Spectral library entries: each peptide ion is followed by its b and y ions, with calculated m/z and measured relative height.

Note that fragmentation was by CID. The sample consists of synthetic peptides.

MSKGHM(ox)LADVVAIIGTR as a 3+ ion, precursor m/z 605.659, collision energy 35
543.757,100 = b10^2+
741.894,69 = b14^2+
628.810,61 = b12^2+
685.352,60 = b13^2+
593.291,59 = b11^2+
630.393,59 = y6
559.356,46 = y5
729.462,43 = y7
333.188,40 = y3
446.272,36 = y4
494.223,30 = b9^2+
770.405,22 = b15^2+
541.255,13 = b5
401.191,12 = b7^2+
828.530,12 = y8
436.710,11 = b8^2+
276.167,10 = y2
943.557,10 = y9
820.929,8 = b16^2+
1014.594,7 = y10
347.175,5 = b3
688.291,5 = b6
842.464,5 = y16^2+
344.649,4 = b6^2+
404.196,4 = b4
734.901,4 = y14^2+
801.375,4 = b7
315.700,3 = y6^2+
472.282,3 = y9^2+
507.801,3 = y10^2+
706.390,3 = y13^2+
798.948,3 = y15^2+
987.439,3 = b9
175.119,2 = y1
564.343,2 = y11^2+
637.860,2 = y12^2+
872.412,2 = b8
1086.507,2 = b10
219.080,1 = b2
271.131,1 = b5^2+
365.235,1 = y7^2+

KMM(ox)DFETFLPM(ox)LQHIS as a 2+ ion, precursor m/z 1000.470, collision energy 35
947.949,100 = b15^2+
841.424,79 = y7
1159.516,68 = b9
891.407,52 = b14^2+
936.422,27 = y15^2+
954.508,27 = y8
1046.432,20 = b8
1202.624,14 = y10
798.316,12 = b6
1644.747,12 = b13
522.205,11 = b4
899.364,11 = b7
1478.735,11 = y12
1101.576,9 = y9
1331.666,7 = y11
669.273,5 = b5
744.371,5 = y6
1516.688,5 = b12
356.193,4 = y3
580.262,4 = b9^2+
597.336,4 = y5
702.306,4 = b11^2+
1403.604,4 = b11
1593.762,4 = y13
484.251,2 = y4
523.720,2 = b8^2+
739.871,2 = y12^2+
822.877,2 = b13^2+
1256.569,2 = b10
1740.797,2 = y14

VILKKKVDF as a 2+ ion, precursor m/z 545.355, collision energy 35
462.816,100 = b8^2+
439.279,84 = y7^2+
877.551,57 = y7
710.529,35 = b6
636.372,30 = y5
764.466,27 = y6
213.160,19 = b2
508.277,14 = y4
281.113,11 = y2
809.597,11 = b7
405.302,8 = b7^2+
454.339,8 = b4
326.244,5 = b3
382.737,5 = y6^2+
582.434,5 = b5
355.768,3 = b6^2+

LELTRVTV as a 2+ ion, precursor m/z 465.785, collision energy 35
688.435,100 = y6
243.134,54 = b2
407.245,43 = b7^2+
575.351,25 = y5
457.266,19 = b4
712.435,17 = b6
409.243,12 = y7^2+
813.483,12 = b7
219.134,11 = y2
356.218,9 = b3
613.367,8 = b5
474.303,6 = y4
344.721,5 = y6^2+
817.478,4 = y7
318.202,3 = y3
356.721,3 = b6^2+

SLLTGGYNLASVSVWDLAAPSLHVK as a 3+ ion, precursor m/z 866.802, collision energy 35
1143.100,100 = y22^2+
1092.576,91 = y21^2+
1064.065,33 = y20^2+
1199.642,32 = y23^2+
954.023,17 = y18^2+
680.409,16 = y6
1035.555,13 = y19^2+
840.459,10 = y16^2+
751.446,7 = y7
804.941,7 = y15^2+
822.483,7 = y8
415.255,4 = b4
897.001,4 = y17^2+
314.207,3 = b3
711.891,3 = y13^2+
935.567,3 = y9
1050.594,3 = y10
1236.674,3 = y11
618.840,2 = y11^2+
692.361,2 = b7
806.404,2 = b8
919.488,2 = b9
990.525,2 = b10
1176.626,2 = b12
383.240,1 = y3
472.277,1 = b5
529.298,1 = b6
668.375,1 = y12^2+
761.425,1 = y14^2+
1077.557,1 = b11

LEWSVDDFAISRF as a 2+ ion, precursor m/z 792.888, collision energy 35
671.825,100 = y11^2+
970.463,91 = y8
710.349,77 = b12^2+
409.219,55 = y3
1156.563,37 = y10
522.303,35 = y4
593.341,33 = y5
1176.557,33 = b10
1069.531,27 = y9
1342.643,23 = y11
855.436,21 = y7
740.409,19 = y6
1063.473,17 = b9
429.213,13 = b3
615.314,13 = b5
730.341,13 = b6
992.436,10 = b8
322.187,9 = y2
516.245,9 = b4
845.368,8 = b7
1263.589,8 = b11
243.134,5 = b2
736.346,3 = y12^2+

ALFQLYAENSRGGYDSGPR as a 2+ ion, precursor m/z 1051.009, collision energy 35
1685.792,100 = b15
416.225,59 = y4
808.358,14 = y8
1293.659,7 = b11
1165.534,5 = y11
1294.577,5 = y12
583.271,3 = y11^2+
958.948,3 = y17^2+
1015.490,3 = y18^2+
1570.765,3 = b14
460.255,2 = b4
531.252,2 = y5
573.340,2 = b5
736.403,2 = b6
751.337,2 = y7
807.440,2 = b7
885.414,2 = y16^2+
936.483,2 = b8
1350.680,2 = b12
1772.824,2 = b16
1829.845,2 = b17
329.193,1 = y3
764.842,1 = y14^2+
821.384,1 = y15^2+
1926.898,1 = b18

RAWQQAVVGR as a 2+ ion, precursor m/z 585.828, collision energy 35
840.448,100 = b7
1014.548,89 = y9
939.516,59 = b8
943.511,57 = y8
996.537,56 = b9
741.379,50 = b6
629.373,21 = y6
670.342,20 = b5
501.314,19 = y5
371.193,17 = b6^2+
757.432,17 = y7
542.283,15 = b4
175.119,13 = y1
430.277,13 = y4
331.209,11 = y3
232.140,8 = y2
414.225,8 = b3
335.675,6 = b5^2+
228.146,4 = b2
315.190,4 = y6^2+
420.727,3 = b7^2+
472.259,2 = y8^2+
498.772,2 = b9^2+